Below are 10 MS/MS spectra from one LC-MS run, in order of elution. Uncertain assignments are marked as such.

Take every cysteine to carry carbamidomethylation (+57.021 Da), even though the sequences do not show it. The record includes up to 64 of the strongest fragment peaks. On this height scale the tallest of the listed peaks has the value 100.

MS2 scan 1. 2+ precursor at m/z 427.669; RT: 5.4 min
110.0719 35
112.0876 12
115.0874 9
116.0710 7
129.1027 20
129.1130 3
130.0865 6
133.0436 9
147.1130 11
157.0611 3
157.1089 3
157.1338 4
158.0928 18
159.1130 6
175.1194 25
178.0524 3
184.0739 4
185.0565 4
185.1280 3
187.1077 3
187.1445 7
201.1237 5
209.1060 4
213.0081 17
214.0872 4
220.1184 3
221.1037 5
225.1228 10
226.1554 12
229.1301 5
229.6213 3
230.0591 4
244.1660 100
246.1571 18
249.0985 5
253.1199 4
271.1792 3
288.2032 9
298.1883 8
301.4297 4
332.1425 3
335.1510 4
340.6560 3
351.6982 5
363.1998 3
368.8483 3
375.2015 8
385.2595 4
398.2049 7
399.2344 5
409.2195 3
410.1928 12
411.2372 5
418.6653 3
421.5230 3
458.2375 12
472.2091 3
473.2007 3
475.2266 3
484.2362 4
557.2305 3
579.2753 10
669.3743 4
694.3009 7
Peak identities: no ion series assigned
Leading candidate: unidentified

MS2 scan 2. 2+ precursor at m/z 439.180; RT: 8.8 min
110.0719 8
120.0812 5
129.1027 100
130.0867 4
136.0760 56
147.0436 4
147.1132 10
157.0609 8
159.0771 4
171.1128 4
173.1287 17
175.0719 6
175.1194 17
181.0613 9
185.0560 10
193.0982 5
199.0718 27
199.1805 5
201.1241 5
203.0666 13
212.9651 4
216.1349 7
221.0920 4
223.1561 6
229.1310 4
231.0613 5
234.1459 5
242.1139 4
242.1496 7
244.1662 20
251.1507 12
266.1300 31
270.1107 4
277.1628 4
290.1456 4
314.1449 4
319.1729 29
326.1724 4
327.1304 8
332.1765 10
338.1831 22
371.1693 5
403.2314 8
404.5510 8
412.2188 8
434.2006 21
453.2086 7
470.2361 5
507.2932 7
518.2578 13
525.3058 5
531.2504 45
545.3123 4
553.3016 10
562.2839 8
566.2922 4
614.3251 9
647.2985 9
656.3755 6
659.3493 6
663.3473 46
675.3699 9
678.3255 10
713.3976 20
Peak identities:
y1: 175.12
y2: 290.15
y3: 403.23
y4: 518.26
y5: 647.30
b2: 231.06
a2: 203.07
Leading candidate: DDEDLDR
ID confidence: 0.80
Alternatives: another sequence or form 0.20

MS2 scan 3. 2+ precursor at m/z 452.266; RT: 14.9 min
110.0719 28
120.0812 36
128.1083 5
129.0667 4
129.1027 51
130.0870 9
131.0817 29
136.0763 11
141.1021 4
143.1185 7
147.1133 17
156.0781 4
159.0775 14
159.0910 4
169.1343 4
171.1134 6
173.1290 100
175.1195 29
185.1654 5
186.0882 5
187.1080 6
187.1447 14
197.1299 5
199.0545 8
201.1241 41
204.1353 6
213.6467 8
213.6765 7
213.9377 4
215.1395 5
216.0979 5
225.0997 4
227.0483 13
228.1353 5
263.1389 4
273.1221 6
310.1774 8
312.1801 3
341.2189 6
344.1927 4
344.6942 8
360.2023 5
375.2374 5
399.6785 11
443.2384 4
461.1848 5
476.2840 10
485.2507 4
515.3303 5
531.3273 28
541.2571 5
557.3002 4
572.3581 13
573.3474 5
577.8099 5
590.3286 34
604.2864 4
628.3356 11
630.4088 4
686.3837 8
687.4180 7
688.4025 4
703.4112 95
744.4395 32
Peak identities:
y1: 175.12
y3: 375.24
y4: 476.28
y5: 590.33
y6: 703.41
b2: 201.12
y6-17: 686.38
a2: 173.13
Leading candidate: TVLNTVTR
ID confidence: 0.85
Alternatives: another sequence or form 0.15
Mods: none | Bonds covered: 5 of 7 | Protein match: malate synthase (ugl, A0A0R4IAX5) | Order taken from the database: T1-V2, V6-T7

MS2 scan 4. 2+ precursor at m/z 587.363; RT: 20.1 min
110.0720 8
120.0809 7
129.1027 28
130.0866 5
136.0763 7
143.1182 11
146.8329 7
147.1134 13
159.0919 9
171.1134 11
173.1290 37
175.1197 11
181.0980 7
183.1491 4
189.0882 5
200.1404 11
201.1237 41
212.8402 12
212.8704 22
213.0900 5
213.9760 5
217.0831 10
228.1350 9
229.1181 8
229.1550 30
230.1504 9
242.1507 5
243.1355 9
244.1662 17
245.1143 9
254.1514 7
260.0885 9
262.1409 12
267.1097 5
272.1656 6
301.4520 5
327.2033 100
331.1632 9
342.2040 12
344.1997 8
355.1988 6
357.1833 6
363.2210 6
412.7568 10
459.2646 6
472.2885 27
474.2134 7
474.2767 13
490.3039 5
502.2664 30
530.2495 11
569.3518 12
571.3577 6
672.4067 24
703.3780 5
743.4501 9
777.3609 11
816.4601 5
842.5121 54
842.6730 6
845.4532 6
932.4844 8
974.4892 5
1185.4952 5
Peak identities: no ion series assigned
Leading candidate: none found

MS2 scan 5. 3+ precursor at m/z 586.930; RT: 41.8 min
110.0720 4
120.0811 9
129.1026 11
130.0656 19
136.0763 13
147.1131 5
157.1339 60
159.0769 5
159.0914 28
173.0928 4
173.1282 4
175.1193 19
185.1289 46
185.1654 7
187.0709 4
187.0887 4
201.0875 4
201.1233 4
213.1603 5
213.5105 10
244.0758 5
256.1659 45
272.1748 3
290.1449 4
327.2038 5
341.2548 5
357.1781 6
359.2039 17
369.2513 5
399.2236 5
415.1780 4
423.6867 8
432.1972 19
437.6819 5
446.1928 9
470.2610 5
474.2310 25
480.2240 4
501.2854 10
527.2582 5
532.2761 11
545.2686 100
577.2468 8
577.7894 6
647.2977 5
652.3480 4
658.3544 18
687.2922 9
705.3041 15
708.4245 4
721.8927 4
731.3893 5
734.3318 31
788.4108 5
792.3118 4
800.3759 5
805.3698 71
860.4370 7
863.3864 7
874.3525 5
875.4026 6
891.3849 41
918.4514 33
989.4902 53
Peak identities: no ion series assigned
Leading candidate: not identified
Part of the spectrum fits: AIAIASDLEDR, charge 2, m/z 587.31; its peaks: y1 175.12, b2 185.13, b3 256.17, y2 290.14, b4 369.25, y4 532.28, y5 647.30, y6 734.33, y7 805.37, y8 918.45, y9 989.49

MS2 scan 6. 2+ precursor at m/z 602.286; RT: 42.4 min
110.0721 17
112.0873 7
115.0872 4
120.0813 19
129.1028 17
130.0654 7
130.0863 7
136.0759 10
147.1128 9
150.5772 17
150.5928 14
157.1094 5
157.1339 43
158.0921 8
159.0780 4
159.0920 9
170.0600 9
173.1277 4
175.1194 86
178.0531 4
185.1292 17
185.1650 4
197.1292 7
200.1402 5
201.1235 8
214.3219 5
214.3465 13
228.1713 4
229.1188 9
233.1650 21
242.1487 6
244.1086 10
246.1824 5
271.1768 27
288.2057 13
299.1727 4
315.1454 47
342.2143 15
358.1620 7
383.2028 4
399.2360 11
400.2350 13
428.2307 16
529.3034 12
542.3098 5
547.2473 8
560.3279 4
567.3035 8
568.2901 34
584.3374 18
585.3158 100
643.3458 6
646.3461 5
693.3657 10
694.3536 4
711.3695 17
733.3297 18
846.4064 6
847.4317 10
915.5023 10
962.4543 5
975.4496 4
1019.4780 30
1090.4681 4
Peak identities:
y1: 175.12
y4: 547.25
y5: 733.33
y6: 846.41
y7: 975.45
y8: 1090.47
b2: 229.12
b3: 358.16
y1-18: 157.11
y1-17: 158.09
a2: 201.12
immonium R-17: 112.09
immonium W: 159.09
Leading candidate: LDELWEENR
ID confidence: 0.90
Mods: none | Bonds covered: 6 of 8 | Order taken from the database: E6-N8

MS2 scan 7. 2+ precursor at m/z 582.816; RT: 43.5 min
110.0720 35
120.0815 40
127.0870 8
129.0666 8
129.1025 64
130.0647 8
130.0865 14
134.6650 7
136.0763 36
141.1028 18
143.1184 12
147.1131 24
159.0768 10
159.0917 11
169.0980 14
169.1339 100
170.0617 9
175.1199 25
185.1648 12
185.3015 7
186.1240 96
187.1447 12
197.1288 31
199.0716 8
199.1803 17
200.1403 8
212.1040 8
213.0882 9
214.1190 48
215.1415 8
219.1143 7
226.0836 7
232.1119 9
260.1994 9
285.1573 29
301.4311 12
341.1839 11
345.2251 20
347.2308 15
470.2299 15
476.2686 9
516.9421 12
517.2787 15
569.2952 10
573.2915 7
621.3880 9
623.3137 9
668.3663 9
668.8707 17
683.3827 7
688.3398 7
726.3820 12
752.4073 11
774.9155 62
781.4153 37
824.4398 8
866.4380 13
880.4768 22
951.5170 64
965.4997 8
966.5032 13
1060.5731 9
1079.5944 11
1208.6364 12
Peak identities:
y1: 147.11
y3: 347.23
y4: 476.27
y7: 781.42
y8: 880.48
y9: 951.52
b2: 214.12
b3: 285.16
y1-18: 129.10
y1-17: 130.09
y10-17^2: 517.28
a2: 186.12
immonium F: 120.08
Leading candidate: NVAVSFAETVK
ID confidence: 0.95
Mods: none | Bonds covered: 6 of 10 | Protein match: Si:ch73-236j9.2 isoform X1 (si:ch73-236j9.2, A0AC58G619) | Order taken from the database: N1-V2, S5-A7, T9-V10

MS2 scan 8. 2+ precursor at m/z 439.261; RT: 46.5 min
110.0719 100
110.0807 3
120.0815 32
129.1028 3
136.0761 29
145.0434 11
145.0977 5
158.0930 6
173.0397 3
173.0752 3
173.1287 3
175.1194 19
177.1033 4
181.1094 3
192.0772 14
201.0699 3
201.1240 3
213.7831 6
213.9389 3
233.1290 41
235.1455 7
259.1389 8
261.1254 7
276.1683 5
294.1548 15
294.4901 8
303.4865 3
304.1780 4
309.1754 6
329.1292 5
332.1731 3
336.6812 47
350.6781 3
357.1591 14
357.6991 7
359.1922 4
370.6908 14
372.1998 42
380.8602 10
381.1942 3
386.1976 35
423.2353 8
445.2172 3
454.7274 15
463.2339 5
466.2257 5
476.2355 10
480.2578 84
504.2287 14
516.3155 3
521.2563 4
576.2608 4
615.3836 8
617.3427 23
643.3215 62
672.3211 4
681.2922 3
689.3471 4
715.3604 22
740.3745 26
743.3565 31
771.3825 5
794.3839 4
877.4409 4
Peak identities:
y1: 175.12
y4: 516.32
y5: 615.38
y1-17: 158.09
a2: 235.15
immonium Y: 136.08
Leading candidate: YVVDLIR
ID confidence: 0.50
Alternatives: another sequence or form 0.50

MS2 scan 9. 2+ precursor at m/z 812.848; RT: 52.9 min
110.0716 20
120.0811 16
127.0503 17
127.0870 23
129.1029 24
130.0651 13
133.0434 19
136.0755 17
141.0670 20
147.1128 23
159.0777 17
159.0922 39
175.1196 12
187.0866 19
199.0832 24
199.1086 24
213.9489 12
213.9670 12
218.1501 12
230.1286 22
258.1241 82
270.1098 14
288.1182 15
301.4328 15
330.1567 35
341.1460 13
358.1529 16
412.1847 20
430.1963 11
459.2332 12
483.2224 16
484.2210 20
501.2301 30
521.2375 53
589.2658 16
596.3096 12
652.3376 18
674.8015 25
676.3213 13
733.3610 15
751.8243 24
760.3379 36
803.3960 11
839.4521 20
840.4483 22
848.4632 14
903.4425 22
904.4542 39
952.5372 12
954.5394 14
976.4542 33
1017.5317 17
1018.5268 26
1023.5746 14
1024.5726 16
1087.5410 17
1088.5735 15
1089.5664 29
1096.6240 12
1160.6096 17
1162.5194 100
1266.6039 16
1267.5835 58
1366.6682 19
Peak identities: no ion series assigned
Leading candidate: none found

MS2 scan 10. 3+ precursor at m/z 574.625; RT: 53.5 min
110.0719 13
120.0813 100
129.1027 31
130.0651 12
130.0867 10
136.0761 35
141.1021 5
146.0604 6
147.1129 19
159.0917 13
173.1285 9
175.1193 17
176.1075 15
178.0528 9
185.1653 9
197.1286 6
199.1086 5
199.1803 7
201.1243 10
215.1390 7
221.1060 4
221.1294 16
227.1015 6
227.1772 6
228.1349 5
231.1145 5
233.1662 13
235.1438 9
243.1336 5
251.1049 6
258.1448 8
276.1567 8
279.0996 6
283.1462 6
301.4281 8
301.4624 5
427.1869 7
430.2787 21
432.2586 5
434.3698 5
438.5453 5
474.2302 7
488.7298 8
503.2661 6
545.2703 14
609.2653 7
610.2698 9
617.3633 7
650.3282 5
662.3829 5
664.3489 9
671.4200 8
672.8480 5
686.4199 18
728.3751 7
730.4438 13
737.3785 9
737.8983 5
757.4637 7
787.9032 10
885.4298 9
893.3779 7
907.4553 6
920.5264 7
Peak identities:
y1: 147.11
y2: 276.16
y5: 617.36
y6: 730.44
y11^2: 672.85
y12^2: 737.38
y13^2: 787.90
y1-18: 129.10
y1-17: 130.09
y2-18: 258.14
y11-17^2: 664.35
y12-18^2: 728.38
b2-18: 231.11
a2: 221.13
immonium F: 120.08
Leading candidate: FTEQEEDILNKVEK
ID confidence: 0.98
Mods: none | Bonds covered: 7 of 13 | Order taken from the database: Q4-I8, N10-V12

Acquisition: Origin (species): Danio rerio. Label-free proteomics of the zebrafish gastrointestinal tract to identify proteins underlying sexual dimorphism in digestion, absorption and drug metabolism. Sample conditions: material: gastrointestinal tract. Digested with trypsin. Fragmentation by HCD; spectra measured on Q Exactive HF.